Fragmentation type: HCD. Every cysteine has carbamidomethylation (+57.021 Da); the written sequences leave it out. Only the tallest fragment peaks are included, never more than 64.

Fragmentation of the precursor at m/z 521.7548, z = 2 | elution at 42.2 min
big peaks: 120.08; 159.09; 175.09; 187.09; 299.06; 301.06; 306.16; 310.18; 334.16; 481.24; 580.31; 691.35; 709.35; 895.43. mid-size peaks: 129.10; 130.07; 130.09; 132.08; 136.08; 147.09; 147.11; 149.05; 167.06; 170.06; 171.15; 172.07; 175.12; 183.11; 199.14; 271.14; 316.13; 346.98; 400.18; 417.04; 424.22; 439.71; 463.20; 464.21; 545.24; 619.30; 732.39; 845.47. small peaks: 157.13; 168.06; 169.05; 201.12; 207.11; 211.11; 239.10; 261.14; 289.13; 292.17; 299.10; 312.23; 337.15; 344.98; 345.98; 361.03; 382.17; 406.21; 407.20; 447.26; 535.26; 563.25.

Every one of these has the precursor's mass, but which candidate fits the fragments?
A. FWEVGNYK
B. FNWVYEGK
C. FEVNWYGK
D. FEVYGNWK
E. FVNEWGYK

(A)
How many b and y ions match? 9 for A, 2 for B, 2 for C, 2 for D and 3 for E.

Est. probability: 99%
Peaks accounted for: 147.11 y1, 310.18 y2, 424.22 y3, 481.24 y4, 580.31 y5, 709.35 y6, 895.43 y7, 334.16 b2, 463.20 b3, 129.10 y1-H2O, 130.09 y1-NH3, 292.17 y2-H2O, 406.21 y3-H2O, 407.20 y3-NH3, 464.21 y4-NH3, 691.35 y6-H2O, 439.71 y7-NH3++, 306.16 a2, 172.07 int(GN), 271.14 int(VGN), 316.13 int(WE), 400.18 int(EVGN), 120.08 immonium F, 136.08 immonium Y, 159.09 immonium W